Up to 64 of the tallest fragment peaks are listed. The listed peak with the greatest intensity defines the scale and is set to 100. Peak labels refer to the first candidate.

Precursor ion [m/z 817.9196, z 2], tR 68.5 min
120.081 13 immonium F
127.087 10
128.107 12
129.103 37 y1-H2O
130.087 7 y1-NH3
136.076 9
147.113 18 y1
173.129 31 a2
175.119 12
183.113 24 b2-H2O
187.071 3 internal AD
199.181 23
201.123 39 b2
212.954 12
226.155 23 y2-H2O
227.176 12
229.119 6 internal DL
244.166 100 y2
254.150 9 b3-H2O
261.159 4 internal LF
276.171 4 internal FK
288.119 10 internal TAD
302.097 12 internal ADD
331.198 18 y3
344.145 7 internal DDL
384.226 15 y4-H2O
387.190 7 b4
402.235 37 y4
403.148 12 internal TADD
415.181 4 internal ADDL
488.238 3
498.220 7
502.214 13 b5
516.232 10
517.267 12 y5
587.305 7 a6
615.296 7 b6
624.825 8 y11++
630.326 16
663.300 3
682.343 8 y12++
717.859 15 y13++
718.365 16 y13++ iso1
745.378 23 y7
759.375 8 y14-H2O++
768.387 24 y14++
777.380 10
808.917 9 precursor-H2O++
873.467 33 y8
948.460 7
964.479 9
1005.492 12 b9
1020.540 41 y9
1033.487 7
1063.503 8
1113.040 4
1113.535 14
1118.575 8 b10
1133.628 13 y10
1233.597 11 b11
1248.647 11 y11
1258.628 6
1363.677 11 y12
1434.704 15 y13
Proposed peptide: VTADDLFKDIDASPK (99%)
Elemental formula: C72H115N17O26 | Monoisotopic mass: 1633.8199 Da | Mass error: +2.9 ppm | Matched intensity: 79% | Measured neutral mass: 1633.825 Da

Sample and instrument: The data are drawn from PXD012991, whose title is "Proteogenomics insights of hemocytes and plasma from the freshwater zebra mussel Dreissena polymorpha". The sample is from Dreissena polymorpha. The digesting enzyme was trypsin. MS/MS acquired on Q Exactive.